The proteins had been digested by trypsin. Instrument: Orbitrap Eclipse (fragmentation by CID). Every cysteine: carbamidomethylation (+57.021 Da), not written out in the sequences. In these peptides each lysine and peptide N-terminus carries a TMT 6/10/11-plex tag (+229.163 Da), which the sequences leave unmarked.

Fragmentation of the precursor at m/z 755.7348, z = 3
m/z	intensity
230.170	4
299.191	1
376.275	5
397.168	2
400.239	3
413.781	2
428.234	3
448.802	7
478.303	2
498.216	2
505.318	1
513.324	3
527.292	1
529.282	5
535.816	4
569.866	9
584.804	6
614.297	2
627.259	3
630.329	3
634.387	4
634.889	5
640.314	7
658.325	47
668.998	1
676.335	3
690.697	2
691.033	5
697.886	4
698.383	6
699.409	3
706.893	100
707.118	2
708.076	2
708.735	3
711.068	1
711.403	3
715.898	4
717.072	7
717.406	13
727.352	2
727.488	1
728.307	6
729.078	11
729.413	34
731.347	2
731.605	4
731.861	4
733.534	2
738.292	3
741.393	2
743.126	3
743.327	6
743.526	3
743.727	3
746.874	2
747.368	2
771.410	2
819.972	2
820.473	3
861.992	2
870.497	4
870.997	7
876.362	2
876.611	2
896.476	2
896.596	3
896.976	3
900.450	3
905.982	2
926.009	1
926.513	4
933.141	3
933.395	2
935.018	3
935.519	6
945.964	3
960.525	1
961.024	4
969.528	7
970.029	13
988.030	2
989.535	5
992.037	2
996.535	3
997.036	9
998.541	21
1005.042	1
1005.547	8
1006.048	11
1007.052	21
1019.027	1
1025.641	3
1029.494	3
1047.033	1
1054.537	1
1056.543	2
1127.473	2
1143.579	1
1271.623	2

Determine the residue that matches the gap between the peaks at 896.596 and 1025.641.
Gap: 129.045 | Match: glutamate (E) | Residue mass: 129.043

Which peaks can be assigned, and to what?
- cleaved tag, 230.170
- y1, 376.275
- b1, 397.168
- b2-H3PO4, 428.234
- y3++, 448.802
- a2, 498.216
- y4++, 513.324
- b3-H3PO4, 529.282
- y5++, 569.866
- b3, 627.259
- y6++, 634.387
- y6++ isotope, 634.889
- b4-H3PO4, 658.325
- y2, 733.534
- b4-H2O, 738.292
- b5-H3PO4, 771.410
- y9++, 819.972
- y9++ isotope, 820.473
- y10++, 870.497
- y10++ isotope, 870.997
- b11-H3PO4++, 896.476
- y3, 896.596
- b11-H3PO4++ isotope, 896.976
- b6-H3PO4, 900.450
- y11-H2O++, 926.009
- y11++, 935.018
- y11++ isotope, 935.519
- y4, 1025.641
- b7-H3PO4, 1029.494
- b7, 1127.473
- b9-H3PO4, 1271.623

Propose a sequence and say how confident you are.
S[+79.9663]ETEIEEIEYKK (98%)